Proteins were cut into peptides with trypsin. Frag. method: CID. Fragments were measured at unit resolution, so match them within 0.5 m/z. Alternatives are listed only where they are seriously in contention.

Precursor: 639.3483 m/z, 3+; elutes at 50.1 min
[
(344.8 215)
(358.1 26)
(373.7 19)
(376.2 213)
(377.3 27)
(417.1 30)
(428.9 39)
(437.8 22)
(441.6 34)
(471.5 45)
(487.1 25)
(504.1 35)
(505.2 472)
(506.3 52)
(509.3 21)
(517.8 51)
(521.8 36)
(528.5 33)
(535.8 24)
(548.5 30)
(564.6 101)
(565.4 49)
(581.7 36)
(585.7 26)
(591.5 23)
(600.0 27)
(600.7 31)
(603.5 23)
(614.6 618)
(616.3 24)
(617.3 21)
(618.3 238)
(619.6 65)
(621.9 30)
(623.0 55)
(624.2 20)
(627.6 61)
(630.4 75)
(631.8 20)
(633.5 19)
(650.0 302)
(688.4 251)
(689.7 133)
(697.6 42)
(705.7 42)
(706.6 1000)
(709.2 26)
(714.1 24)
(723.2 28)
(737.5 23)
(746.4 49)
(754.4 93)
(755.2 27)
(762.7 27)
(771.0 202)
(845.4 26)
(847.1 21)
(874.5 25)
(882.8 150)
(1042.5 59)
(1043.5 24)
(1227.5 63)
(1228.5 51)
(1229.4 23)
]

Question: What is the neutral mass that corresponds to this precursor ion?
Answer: The calculation (m/z − 1.00728) × 3 returns 1915.023 Da.

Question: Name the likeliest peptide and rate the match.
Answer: [+229.1629]-QLGPEGAC[+57.0215]QQLEK[+229.1629]
Certainty: 0.99

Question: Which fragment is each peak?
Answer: y1 +K[+229.1629] 376.2, y2 +E 505.2, y3 +L 618.3, y4 +Q 746.4, y5 +Q 874.5, y6++ +C[+57.0215] 517.8, b1 +[+229.1629]-Q 358.1, b2 +L 471.5, b5 +GPE 754.4, b8 +GAC[+57.0215] 1042.5, b8++ 521.8, b10++ +QQ 650.0, b11++ +L 706.6, b12++ or y12-H2O++ 771.0, y1 isotope 377.3, y2 isotope 506.3, b8 isotope 1043.5

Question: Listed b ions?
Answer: b1, b2, b5, b8, b10 and b11.

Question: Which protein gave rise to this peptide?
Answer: TP53-binding protein 1 (Tp53bp1, P70399, Mus musculus), residues 864 to 876; number of other genes with the same peptide: 1.

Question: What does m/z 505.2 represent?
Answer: Ion y2 is the peak at m/z 505.2: the last 2 residues (EK), charge 1+.

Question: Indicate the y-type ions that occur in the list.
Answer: y1, y2, y3, y4, y5 and y6.